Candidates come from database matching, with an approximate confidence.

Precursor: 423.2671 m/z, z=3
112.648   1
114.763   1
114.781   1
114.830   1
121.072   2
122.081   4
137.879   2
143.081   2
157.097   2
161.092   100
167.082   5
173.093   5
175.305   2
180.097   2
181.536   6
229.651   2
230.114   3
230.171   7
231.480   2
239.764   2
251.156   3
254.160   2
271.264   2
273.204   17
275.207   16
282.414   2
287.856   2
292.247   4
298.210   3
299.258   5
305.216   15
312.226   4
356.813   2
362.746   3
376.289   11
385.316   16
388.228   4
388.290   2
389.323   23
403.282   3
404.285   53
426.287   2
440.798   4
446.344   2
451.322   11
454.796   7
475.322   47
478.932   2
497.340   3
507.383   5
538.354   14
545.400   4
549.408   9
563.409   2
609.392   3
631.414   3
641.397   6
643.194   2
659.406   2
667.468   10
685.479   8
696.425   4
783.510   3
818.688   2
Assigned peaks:
mz,ion
451.322,y1
538.354,y2
609.392,y3
696.425,y4
404.285,b1
475.322,b2
659.406,b4
641.397,b4-H2O
376.289,a1
631.414,a4
305.216,tag ion
Top candidate: [TMTpro]-VAPSASK[TMTpro], 99%
Mods: a TMTpro tag on the N-terminus and a TMTpro tag on K7 | Formula: C44[13C]14H100N10[15N]4O16 | Calculated mass: 1266.7793 Da | Observed mass: 1266.779 Da | Residues the ladder does not order: none

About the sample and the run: The sample derives from Mus musculus. Sample details: strain: Ts65Dn x B6C3F1 offspring; material: cerebral cortex synaptic fraction; extract: Triton-insoluble synaptic fraction. Protein digestion was performed with trypsin. Spectrometer: Orbitrap Fusion.